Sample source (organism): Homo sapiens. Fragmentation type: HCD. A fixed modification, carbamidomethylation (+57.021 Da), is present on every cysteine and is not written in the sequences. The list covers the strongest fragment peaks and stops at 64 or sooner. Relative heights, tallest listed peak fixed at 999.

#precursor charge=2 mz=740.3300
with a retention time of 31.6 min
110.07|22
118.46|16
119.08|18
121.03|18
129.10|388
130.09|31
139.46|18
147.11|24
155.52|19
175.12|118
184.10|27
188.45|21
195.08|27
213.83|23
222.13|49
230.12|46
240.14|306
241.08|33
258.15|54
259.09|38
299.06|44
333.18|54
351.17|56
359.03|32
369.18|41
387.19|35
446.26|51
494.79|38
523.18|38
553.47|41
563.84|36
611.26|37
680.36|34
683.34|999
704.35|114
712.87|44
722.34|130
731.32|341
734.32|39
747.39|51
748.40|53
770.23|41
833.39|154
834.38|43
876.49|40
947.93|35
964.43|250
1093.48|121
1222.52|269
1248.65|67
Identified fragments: 129.10 (y1-H2O); 130.09 (y1-NH3); 147.11 (y1); 240.14 (b2-H2O); 258.15 (b2); 333.18 (y3); 369.18 (b3-H2O); 387.19 (b3); 446.26 (y4); 704.35 (y6); 731.32 (prec-H2O++); 833.39 (y7); 964.43 (y8); 1093.48 (y9); 1222.52 (y10)
ID: EKEEMEEELGEK, good, 90%
Modified residues: none
Chemical formula: C60H98N14O27S
Theoretical neutral mass: 1478.6447 Da
Share of listed intensity explained: 48%
Cleavages seen: 8 of 11
Species: Homo sapiens